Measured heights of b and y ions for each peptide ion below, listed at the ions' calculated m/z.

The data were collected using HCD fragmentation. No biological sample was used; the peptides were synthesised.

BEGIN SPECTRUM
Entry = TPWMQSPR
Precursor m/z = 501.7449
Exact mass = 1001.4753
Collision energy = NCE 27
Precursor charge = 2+
* 175.119 : 2 [y1]
* 199.108 : 15 [b2]
* 272.172 : 5 [y2]
* 359.204 : 11 [y3]
* 385.187 : 10 [b3]
* 402.695 : 16 [y6^2+]
* 451.221 : 100 [y7^2+]
* 487.262 : 30 [y4]
* 516.228 : 4 [b4]
* 618.303 : 44 [y5]
* 644.286 : 2 [b5]
* 804.382 : 56 [y6]
* 901.435 : 6 [y7]
END SPECTRUM

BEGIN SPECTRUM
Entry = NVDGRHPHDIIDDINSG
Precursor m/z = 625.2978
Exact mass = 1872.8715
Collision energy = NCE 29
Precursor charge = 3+
* 163.071 : 16 [y2]
* 214.119 : 2 [b2]
* 277.114 : 3 [y3]
* 457.223 : 3 [b8^2+]
* 514.736 : 14 [b9^2+]
* 542.268 : 2 [b5]
* 571.279 : 15 [b10^2+]
* 627.821 : 7 [b11^2+]
* 679.327 : 9 [b6]
* 685.334 : 10 [b12^2+]
* 742.847 : 100 [b13^2+]
* 799.390 : 21 [b14^2+]
* 856.411 : 21 [b15^2+]
* 913.439 : 3 [b8]
* 1028.466 : 1 [b9]
END SPECTRUM

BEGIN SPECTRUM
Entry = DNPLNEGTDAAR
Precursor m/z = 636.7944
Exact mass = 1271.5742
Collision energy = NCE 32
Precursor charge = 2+
* 175.119 : 7 [y1]
* 230.077 : 42 [b2]
* 246.156 : 3 [y2]
* 317.193 : 21 [y3]
* 327.130 : 22 [b3]
* 432.220 : 6 [y4]
* 440.214 : 5 [b4]
* 522.259 : 78 [y10^2+]
* 533.268 : 7 [y5]
* 554.257 : 2 [b5]
* 590.289 : 57 [y6]
* 683.299 : 3 [b6]
* 719.332 : 34 [y7]
* 833.375 : 100 [y8]
* 946.459 : 25 [y9]
* 1043.512 : 25 [y10]
END SPECTRUM

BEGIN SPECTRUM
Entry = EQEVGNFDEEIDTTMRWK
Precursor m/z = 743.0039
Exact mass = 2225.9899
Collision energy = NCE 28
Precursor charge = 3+
* 147.113 : 4 [y1]
* 258.108 : 7 [b2]
* 333.192 : 2 [y2]
* 387.151 : 6 [b3]
* 489.293 : 4 [y3]
* 525.774 : 2 [y8^2+]
* 590.295 : 1 [y9^2+]
* 620.334 : 2 [y4]
* 654.816 : 7 [y10^2+]
* 712.330 : 9 [y11^2+]
* 721.381 : 2 [y5]
* 785.864 : 14 [y12^2+]
* 822.429 : 10 [y6]
* 842.885 : 10 [y13^2+]
* 871.396 : 100 [y14^2+]
* 920.930 : 37 [y15^2+]
* 937.456 : 11 [y7]
* 985.452 : 29 [y16^2+]
* 1050.540 : 6 [y8]
* 1179.583 : 4 [y9]
* 1308.625 : 2 [y10]
* 1423.652 : 2 [y11]
END SPECTRUM